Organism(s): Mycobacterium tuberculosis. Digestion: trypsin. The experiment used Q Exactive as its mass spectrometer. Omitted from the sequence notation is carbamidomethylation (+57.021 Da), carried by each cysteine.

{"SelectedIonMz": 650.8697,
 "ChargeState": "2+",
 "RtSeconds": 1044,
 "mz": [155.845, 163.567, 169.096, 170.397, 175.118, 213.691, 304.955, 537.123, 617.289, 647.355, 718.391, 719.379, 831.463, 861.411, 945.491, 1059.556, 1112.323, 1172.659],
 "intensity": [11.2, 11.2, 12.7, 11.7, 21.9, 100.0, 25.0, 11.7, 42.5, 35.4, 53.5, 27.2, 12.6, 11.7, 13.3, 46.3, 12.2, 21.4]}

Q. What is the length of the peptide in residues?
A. 12 residues.

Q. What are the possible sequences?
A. KLNNLAAQTATR, 99%

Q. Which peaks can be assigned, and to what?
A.
  175.118 y1
  647.355 y6
  718.391 y7
  831.463 y8
  1059.556 y10
  1172.659 y11

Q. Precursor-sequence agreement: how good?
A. theoretical_mz=650.8702; error=-0.8 ppm.

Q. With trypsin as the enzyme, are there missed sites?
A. 1 (after K1).

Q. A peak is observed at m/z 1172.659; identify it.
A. m/z 1172.659 is y11: the last 11 residues (LNNLAAQTATR), charge 1+.